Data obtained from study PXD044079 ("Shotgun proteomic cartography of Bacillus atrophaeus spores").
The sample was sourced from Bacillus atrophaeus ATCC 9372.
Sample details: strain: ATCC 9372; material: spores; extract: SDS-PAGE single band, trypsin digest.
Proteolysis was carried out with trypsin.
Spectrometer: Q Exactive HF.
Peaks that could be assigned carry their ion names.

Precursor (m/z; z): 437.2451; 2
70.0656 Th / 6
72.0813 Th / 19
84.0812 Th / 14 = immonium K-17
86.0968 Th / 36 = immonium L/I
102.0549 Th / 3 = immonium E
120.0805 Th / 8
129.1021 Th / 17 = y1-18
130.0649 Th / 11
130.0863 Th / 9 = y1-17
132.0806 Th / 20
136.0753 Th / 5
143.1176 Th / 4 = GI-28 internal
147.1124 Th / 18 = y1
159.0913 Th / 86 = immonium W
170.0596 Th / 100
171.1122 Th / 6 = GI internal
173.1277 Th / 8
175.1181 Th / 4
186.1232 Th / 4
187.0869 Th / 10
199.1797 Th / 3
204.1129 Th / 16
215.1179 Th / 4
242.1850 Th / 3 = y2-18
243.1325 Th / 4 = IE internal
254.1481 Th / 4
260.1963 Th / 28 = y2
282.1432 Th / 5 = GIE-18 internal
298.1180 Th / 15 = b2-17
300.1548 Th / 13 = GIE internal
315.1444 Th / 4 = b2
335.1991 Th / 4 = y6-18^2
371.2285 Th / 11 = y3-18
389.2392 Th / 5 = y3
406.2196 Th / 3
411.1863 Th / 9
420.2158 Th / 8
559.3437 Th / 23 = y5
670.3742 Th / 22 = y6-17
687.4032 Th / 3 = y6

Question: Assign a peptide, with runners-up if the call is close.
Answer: WQGIELK [0.99]

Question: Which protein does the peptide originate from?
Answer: DNA polymerase I (polA, A0ABN3ZCW4), residues 386 to 392.

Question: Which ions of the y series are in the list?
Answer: y1, y2, y3, y5 and y6.

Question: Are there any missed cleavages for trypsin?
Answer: No missed cleavages.